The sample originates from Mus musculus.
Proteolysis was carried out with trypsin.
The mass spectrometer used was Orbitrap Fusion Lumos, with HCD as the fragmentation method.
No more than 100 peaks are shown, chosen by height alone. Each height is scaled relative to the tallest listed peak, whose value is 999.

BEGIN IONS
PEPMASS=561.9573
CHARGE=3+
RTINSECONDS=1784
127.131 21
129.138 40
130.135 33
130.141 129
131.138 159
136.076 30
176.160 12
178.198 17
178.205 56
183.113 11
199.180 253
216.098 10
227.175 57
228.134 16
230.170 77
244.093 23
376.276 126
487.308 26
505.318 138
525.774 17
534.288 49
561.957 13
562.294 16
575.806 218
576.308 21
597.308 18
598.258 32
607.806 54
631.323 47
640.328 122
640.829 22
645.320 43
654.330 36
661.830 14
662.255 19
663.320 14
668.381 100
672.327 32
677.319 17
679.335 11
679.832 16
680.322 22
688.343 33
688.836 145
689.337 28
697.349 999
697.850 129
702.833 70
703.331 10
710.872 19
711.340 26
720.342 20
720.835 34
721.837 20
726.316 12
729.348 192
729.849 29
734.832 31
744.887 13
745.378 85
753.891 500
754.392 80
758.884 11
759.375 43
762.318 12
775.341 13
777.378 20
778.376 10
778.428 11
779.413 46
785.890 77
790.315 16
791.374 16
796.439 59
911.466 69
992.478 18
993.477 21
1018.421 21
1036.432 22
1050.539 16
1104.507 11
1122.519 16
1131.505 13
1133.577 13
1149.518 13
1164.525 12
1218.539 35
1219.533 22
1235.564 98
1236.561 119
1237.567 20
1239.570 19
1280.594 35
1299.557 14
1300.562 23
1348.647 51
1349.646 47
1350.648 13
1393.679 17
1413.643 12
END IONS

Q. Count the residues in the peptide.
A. 11 residues.

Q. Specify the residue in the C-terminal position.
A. K = lysine.

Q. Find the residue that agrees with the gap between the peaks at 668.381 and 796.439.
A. The match is glutamine (Q): gap 128.058, residue mass 128.059.

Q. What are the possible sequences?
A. ILNEM[+15.9949]RDQYEK[+229.1629], confident

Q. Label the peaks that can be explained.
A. 376.276 y1 | 505.318 y2 | 668.381 y3 | 796.439 y4 | 911.466 y5 | 534.288 y6^2 | 607.806 y7^2 | 672.327 y8^2 | 729.348 y9^2 | 785.890 y10^2 | 227.175 b2 | 487.308 y2-H2O | 778.428 y4-H2O | 779.413 y4-NH3 | 1050.539 y6-NH3 | 525.774 y6-NH3^2 | 575.806 y7-CH4SO^2 | 640.328 y8-CH4SO^2 | 663.320 y8-H2O^2 | 697.349 y9-CH4SO^2 | 720.342 y9-H2O^2 | 720.835 y9-NH3^2 | 753.891 y10-CH4SO^2 | 777.378 y10-NH3^2 | 199.180 a2 | 561.957 parent^3 | 136.076 immonium Y | 230.170 intact tag | 127.131 reporter | 129.138 reporter | 130.135 reporter | 130.141 reporter | 131.138 reporter | 562.294 parent^3 iso1 | 576.308 y7-CH4SO^2 iso1 | 640.829 y8-CH4SO^2 iso1 | 697.850 y9-CH4SO^2 iso1 | 729.849 y9^2 iso1 | 754.392 y10-CH4SO^2 iso1

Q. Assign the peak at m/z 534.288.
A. You are looking at y6^2 at m/z 534.288, which corresponds to the last 6 residues (RDQYEK), charge 2+.